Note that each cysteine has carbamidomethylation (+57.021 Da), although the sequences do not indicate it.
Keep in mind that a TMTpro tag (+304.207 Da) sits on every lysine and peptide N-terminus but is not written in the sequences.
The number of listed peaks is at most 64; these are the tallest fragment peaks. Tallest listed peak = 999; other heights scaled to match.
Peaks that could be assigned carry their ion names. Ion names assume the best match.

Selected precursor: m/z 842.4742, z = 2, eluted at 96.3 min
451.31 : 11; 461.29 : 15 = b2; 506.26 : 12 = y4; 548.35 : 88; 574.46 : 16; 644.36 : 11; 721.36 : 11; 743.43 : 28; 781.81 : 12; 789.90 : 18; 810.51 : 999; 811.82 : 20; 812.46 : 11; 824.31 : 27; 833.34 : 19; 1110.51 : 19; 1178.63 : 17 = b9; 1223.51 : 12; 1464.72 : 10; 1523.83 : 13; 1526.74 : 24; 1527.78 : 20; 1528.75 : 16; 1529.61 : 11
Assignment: GVLSGM(ox)IAELFAR [0.90]
Modifications: oxidation on M6 | Molecular formula: C69[13C]7H127N17[15N]2O21S | Matched intensity: 3% | Backbone bonds with an ion: 2 of 12 | Order not shown by the fragments: G1-V2, L3-E9, L10-R13

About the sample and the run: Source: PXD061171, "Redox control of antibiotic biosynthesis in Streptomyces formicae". Source species: Streptomyces formicae. The protease here was trypsin. Acquisition: CID on Orbitrap Eclipse. Fragment masses are of low resolution, good to about 0.5 m/z.